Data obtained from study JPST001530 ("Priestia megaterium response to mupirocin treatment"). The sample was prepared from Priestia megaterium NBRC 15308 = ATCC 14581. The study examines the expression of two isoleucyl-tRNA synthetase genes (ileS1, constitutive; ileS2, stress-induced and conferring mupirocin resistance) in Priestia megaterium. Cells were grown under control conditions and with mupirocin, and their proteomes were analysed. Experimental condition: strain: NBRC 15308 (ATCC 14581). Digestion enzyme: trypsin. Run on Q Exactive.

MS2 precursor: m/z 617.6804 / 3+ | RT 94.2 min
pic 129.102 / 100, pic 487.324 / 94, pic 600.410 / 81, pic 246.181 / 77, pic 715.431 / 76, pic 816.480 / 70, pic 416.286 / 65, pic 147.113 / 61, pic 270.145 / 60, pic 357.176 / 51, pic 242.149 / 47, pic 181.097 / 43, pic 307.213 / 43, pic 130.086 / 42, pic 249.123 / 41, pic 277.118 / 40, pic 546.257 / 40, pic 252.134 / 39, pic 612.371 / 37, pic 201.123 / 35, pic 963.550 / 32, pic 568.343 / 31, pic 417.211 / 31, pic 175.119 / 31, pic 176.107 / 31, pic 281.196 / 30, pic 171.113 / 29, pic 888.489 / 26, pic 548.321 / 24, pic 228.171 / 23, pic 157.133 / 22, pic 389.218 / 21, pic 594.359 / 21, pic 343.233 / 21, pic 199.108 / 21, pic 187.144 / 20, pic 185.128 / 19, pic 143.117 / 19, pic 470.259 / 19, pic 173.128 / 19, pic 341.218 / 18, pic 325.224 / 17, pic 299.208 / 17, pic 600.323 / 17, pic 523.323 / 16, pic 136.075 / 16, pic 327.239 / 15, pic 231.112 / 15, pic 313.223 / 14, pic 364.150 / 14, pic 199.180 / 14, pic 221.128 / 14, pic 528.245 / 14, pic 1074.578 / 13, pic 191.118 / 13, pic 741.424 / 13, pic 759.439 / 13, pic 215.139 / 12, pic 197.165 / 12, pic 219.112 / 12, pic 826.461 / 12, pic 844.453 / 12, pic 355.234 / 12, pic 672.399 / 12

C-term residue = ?
It is lysine (K).

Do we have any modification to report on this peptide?
Negative.

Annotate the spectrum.
147.113: y1 +K, 246.181: y2 +V, 416.286: y4 +GI, 487.324: y5 +A, 600.410: y6 +I, 715.431: y7 +D, 816.480: y8 +T, 963.550: y9 +F, 343.233: b3 +KTI, 612.371: b6 +PTA, 759.439: b7 +F, 888.489: b8 +E, 129.102: y1-H2O, 130.086: y1-NH3, 228.171: y2-H2O, 1074.578: y10-H2O, 325.224: b3-H2O, 523.323: b5-H2O, 594.359: b6-H2O, 741.424: b7-H2O, 844.453: b16-NH3++, 242.149: int(IAG), 252.134: int(PTA-H2O), 270.145: int(PTA), 341.218: int(AGIV), 355.234: int(IAGI), 357.176: int(DIAG), 364.150: int(FTD), 417.211: int(PTAF), 546.257: int(PTAFE)

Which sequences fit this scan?
KTIPTAFEFTDIAGIVK
Conf.: almost certain